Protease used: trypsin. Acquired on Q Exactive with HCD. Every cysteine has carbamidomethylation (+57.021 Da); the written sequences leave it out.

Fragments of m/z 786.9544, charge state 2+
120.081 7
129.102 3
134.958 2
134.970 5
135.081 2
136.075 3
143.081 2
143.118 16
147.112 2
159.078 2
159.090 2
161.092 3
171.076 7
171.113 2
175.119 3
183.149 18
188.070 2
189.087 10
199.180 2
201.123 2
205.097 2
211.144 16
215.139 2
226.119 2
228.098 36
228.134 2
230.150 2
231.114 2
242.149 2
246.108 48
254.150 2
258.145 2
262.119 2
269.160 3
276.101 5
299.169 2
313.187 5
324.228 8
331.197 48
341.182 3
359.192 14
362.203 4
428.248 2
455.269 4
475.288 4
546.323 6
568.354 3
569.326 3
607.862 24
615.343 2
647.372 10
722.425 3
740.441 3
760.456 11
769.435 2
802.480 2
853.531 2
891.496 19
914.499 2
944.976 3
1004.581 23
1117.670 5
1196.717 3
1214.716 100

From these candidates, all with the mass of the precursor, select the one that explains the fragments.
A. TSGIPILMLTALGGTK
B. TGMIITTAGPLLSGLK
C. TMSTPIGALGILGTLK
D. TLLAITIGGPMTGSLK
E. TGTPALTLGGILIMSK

A = TSGIPILMLTALGGTK.

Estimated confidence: firm
Annotation: 1214.716 = y(12) | 331.197 = a(4) | 246.108 = b(3) | 228.098 = b(3)-H2O | 607.862 = y(12)(2+) | 1004.581 = y(10) | 891.496 = y(9) | 183.149 = int IP-CO | 143.118 = int GI-CO | 211.144 = int IP | 359.192 = b(4) | 760.456 = y(8) | 647.372 = y(7) | 189.087 = b(2) | 324.228 = int IPI | 171.076 = b(2)-H2O | 546.323 = y(6) | 1117.670 = y(11) | 362.203 = y(4) | 455.269 = int PILM | 475.288 = y(5) | 129.102 = y(1)-H2O | 161.092 = a(2) | 568.354 = int PILML | 1196.717 = y(12)-H2O | 569.326 = b(6) | 341.182 = b(4)-H2O | 228.134 = int LGG | 258.145 = int SGI | 215.139 = int LT | 147.112 = y(1) | 230.150 = y(2)-H2O | 242.149 = int ALG | 299.169 = int ALGG | 171.113 = int GI